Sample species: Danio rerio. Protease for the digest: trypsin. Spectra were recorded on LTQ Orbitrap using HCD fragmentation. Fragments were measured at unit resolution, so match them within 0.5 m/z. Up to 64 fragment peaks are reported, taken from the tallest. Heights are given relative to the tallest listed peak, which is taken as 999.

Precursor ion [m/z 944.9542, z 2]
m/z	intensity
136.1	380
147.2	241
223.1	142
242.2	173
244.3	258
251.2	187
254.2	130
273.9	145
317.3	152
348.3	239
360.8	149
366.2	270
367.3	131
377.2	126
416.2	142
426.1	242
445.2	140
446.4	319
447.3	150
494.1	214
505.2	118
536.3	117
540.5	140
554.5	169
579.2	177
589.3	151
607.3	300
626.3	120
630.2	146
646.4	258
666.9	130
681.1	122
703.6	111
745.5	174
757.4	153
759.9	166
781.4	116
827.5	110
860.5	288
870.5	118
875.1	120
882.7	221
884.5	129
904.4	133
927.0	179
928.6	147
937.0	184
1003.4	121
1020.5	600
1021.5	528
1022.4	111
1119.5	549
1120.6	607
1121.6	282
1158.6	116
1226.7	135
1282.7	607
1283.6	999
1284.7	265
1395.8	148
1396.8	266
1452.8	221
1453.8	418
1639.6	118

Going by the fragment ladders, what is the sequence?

Since the precursor at m/z 944.9542 has charge 2+, its neutral mass is 1887.894 Da.

The y series is read from the C-terminus and starts from water plus a proton (19.018):
y1 147.2: +128.2 = K/Q
y3 317.3: +170.1 = a gap that fits A + V, or G + L/I (order open)
y4 446.4: +129.1 = E
y6 646.4: +200.0 = a gap that fits A + E, or L/I + S, or T + V (order open)
y7 745.5: +99.1 = V
y8 860.5: +115.0 = D
y9 1020.5: +160.0 = C(+57.02)
y10 1119.5: +99.0 = V
y11 1282.7: +163.2 = Y
y12 1395.8: +113.1 = L/I
y13 1452.8: +57.0 = G
From the last y ion to the whole peptide (MH+): 436.1 = an unresolved gap

We read the b series from the N-terminus, starting from a proton (1.007):
b2 251.2: +250.2 = a gap that fits H + L/I, or S + Y (order open)
b3 366.2: +115.0 = D
b? 494.1: +127.9 = a gap that fits K/Q, or A + G (order open)
b? 607.3: +113.2 = L/I

Across the two ladders, b 366.2 to the complement of y 1452.8: 70.9 = A

Putting the steps together: <250.2>DAGLYVC(+57.02)DV<200.0>E<170.1>(K/Q). This is not a full sequence. Mass does not tell L from I, so L stands for either.

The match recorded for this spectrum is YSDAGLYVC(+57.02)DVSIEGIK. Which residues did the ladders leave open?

YS accounts for the 250.2 gap (calc. 250.095).
SI accounts for the 200.0 gap (calc. 200.116).
GI accounts for the 170.1 gap (calc. 170.106).
Calculated mass 1887.892 Da; observed 1887.894 Da.

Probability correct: 0.99
Fragment matches:
m/z 147.2: y1
m/z 223.1: a2
m/z 242.2: y2-H2O
m/z 251.2: b2
m/z 317.3: y3
m/z 366.2: b3
m/z 446.4: y4
m/z 494.1: b5
m/z 579.2: a6
m/z 589.3: b6-H2O
m/z 607.3: b6
m/z 646.4: y6
m/z 745.5: y7
m/z 860.5: y8
m/z 1020.5: y9
m/z 1119.5: y10
m/z 1282.7: y11
m/z 1395.8: y12
m/z 1452.8: y13